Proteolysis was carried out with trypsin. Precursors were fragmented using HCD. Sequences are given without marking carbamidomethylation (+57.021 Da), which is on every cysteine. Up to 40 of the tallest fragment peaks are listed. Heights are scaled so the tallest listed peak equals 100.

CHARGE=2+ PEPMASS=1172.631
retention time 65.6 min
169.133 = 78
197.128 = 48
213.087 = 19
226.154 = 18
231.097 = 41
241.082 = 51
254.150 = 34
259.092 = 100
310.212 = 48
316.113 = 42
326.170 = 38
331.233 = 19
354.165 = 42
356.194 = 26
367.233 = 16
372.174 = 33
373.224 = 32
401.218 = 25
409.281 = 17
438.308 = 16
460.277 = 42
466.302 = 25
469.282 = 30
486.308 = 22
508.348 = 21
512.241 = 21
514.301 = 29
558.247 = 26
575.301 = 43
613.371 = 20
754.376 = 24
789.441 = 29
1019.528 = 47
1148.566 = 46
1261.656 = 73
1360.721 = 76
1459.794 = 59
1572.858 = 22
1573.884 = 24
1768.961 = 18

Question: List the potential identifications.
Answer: EEIFGPVLVVLETETLDEAIK, probability 99%

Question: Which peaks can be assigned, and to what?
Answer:
* 169.133 = PV-CO internal
* 197.128 = PV internal
* 231.097 = a2
* 241.082 = b2-H2O
* 254.150 = GPV internal
* 259.092 = b2
* 310.212 = PVL internal
* 316.113 = DEA internal
* 331.233 = y3
* 354.165 = b3-H2O
* 367.233 = GPVL internal
* 372.174 = b3
* 401.218 = FGPV internal
* 409.281 = PVLV internal
* 460.277 = y4
* 508.348 = PVLVV internal
* 558.247 = b5-H2O
* 575.301 = y5
* 754.376 = b7-H2O
* 789.441 = y7
* 1019.528 = y9
* 1148.566 = y10
* 1261.656 = y11
* 1360.721 = y12
* 1459.794 = y13
* 1572.858 = y14
* 1768.961 = y16

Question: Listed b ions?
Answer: b2 and b3.

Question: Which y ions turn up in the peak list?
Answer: y3, y4, y5, y7, y9, y10, y11, y12, y13, y14 and y16.

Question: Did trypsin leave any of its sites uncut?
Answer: The peptide contains none.